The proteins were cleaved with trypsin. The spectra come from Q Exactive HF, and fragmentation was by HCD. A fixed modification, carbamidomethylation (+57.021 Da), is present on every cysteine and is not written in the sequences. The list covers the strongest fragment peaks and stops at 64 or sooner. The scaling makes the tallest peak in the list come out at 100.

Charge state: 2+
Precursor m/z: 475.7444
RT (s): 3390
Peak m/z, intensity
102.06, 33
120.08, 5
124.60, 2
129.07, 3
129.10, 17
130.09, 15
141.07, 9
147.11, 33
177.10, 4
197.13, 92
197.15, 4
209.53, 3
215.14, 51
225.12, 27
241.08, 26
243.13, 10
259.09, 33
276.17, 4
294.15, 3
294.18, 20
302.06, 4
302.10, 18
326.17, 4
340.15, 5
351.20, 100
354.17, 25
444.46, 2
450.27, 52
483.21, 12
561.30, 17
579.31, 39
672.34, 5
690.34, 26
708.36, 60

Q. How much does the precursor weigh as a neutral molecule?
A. 949.474 Da, from (m/z − 1.00728) × 2.

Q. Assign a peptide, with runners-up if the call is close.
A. ELEEVGFK [99%]

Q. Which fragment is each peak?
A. a1 (102.06) | imm(F) (120.08) | y1-H2O (129.10) | y1-NH3 (130.09) | y1 (147.11) | a2 (215.14) | b2-H2O (225.12) | int. EE-H2O (241.08) | b2 (243.13) | int. EE (259.09) | y2-H2O (276.17) | y2 (294.18) | y3 (351.20) | b3-H2O (354.17) | y4 (450.27) | b4-H2O (483.21) | y5-H2O (561.30) | y5 (579.31) | y6-H2O (690.34) | y6 (708.36)

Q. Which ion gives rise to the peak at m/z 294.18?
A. Identity of m/z 294.18: y2 - the last 2 residues (FK), charge 1+.

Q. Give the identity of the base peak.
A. The ion observed at m/z 351.20 is y3. It represents the last 3 residues (GFK), charge 1+.